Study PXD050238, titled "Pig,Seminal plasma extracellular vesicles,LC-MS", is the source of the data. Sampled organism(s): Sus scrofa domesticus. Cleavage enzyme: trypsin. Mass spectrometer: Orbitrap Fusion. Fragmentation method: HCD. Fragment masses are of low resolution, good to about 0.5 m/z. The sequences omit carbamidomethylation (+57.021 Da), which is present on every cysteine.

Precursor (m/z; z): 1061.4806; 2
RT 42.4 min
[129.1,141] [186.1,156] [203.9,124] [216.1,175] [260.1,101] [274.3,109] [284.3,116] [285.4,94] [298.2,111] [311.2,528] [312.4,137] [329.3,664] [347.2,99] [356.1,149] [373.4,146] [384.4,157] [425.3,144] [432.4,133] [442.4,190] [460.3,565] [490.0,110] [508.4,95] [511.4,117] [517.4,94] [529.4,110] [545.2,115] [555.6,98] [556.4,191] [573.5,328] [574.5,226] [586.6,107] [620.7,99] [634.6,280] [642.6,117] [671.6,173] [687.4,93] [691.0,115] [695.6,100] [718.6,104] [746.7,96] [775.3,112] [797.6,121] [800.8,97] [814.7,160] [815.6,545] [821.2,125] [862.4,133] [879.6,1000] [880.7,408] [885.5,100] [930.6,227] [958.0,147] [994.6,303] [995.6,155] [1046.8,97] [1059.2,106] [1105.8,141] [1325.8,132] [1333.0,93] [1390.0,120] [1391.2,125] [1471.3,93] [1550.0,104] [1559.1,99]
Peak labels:
508.4  y4
879.6  y7 +PCN
994.6  y8 +D
1390.0  y12
695.6  y12^2+
329.3  b3 +LSQ
460.3  b4 +M
573.5  b5 +I
311.2  b3-H2O
442.4  b4-H2O
555.6  b5-H2O
556.4  b5-NH3
432.4  a4
880.7  y7 13C
995.6  y8 13C
Peptide: LSQMICGPLQDPCNM[Oxidation]DVK
Est. probability: 0.90
Modifications: oxidation on M15
Monoisotopic mass: 2120.9363 Da
Mass error: +4.9 ppm
Matched intensity: 42%
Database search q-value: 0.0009
Measured neutral mass: 2120.947 Da
Order not shown by the fragments: L1-Q3, G7-Q10, P12-N14, M15-K18